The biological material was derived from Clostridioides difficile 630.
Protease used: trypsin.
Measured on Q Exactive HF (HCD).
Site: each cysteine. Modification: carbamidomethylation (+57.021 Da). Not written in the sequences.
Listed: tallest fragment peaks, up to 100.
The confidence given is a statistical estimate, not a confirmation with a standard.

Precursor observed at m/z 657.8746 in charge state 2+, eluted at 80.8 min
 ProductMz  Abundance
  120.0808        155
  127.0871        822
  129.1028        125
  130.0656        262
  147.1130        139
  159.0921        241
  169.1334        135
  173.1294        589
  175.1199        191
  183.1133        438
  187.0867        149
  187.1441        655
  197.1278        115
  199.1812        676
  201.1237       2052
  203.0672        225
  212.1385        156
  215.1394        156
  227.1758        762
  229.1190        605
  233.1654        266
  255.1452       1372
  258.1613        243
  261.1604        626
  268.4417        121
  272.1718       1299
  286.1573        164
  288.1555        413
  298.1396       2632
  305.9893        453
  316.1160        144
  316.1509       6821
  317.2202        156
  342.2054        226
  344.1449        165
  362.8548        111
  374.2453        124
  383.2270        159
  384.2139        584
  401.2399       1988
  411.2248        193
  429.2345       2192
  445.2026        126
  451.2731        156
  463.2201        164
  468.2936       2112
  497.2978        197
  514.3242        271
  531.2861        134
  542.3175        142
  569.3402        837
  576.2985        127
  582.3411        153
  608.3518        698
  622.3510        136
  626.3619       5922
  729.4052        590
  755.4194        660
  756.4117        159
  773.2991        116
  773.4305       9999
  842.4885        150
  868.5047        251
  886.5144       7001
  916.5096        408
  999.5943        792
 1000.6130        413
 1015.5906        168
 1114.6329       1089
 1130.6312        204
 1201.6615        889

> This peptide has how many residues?
Residue count: 12.

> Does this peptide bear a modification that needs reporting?
No.

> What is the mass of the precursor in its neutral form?
1313.735 Da. Working: subtract the proton mass 1.00728 from the m/z, then multiply by 2.

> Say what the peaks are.
y1 +R (175.1199), y2 +P (272.1718), y4 +PV (468.2936), y5 +T (569.3402), y6 +G (626.3619), y7 +F (773.4305), y8 +L (886.5144), y9 +I (999.5943), y10 +D (1114.6329), y11 +S (1201.6615), b2 +LS (201.1237), b3 +D (316.1509), b4 +I (429.2345), b5 +L (542.3175), y2-17 (255.1452), y6-18 (608.3518), y7-18 (755.4194), y7-17 (756.4117), y8-18 (868.5047), b2-18 (183.1133), b3-18 (298.1396), b4-18 (411.2248), a2 (173.1294), a3 (288.1555), a4 (401.2399), a5 (514.3242), internal PV-28 (169.1334), internal PV (197.1278), internal IL-28 (199.1812), internal SD (203.0672), internal IL (227.1758), internal DI (229.1190), internal LF-28 (233.1654), internal LF (261.1604), internal DIL (342.2054), internal ILF (374.2453), imm F (120.0808)

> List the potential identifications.
LSDILFGTPVPR
Certainty: 99%